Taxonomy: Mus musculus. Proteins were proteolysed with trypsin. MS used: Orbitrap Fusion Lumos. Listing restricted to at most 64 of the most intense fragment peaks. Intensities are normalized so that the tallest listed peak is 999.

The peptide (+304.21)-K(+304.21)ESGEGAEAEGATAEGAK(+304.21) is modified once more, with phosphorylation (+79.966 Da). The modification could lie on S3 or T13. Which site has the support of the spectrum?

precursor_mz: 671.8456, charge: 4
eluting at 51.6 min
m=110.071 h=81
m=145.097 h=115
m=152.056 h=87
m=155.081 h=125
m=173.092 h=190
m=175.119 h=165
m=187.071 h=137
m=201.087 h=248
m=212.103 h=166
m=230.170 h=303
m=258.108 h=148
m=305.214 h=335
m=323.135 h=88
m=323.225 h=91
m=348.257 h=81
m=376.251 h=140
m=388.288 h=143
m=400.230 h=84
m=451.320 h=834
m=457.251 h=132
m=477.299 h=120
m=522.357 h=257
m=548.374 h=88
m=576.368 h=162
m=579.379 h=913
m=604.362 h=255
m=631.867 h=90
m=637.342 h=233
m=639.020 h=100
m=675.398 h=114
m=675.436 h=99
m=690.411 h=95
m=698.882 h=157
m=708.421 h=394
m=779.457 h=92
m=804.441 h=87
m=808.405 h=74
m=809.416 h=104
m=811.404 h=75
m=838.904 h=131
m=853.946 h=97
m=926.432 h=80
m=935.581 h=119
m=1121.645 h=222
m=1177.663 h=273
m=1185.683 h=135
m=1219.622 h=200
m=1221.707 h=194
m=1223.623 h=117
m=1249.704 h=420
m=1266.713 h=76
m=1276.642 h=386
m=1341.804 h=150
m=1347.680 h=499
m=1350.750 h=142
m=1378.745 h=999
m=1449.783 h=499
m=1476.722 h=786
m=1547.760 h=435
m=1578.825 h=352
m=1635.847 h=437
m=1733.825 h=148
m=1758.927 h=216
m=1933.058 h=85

Judged by b7 at 1347.680, b8 at 1476.722 and b9 at 1547.760, the fit is to S3 and not to T13. Result: site S3, (+304.21)-K(+304.21)ES(+79.97)GEGAEAEGATAEGAK(+304.21).

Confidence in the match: 99%
Peak labels: [(145.097, "internal-AT-CO"), (155.081, "internal-AT-H2O"), (173.092, "internal-AT"), (187.071, "internal-GE"), (201.087, "internal-AE"), (258.108, "internal-EGA"), (305.214, "intact tag"), (451.320, "y1"), (522.357, "y2"), (579.379, "y3"), (690.411, "y4-H2O"), (708.421, "y4"), (779.457, "y5"), (838.904, "b10^2"), (853.946, "b12-H3PO4^2"), (935.581, "b3-H3PO4"), (1121.645, "b5-H3PO4"), (1219.622, "b5"), (1249.704, "b7-H3PO4"), (1276.642, "b6"), (1347.680, "b7"), (1378.745, "b8-H3PO4"), (1449.783, "b9-H3PO4"), (1476.722, "b8"), (1547.760, "b9"), (1578.825, "b10-H3PO4"), (1635.847, "b11-H3PO4"), (1733.825, "b11")]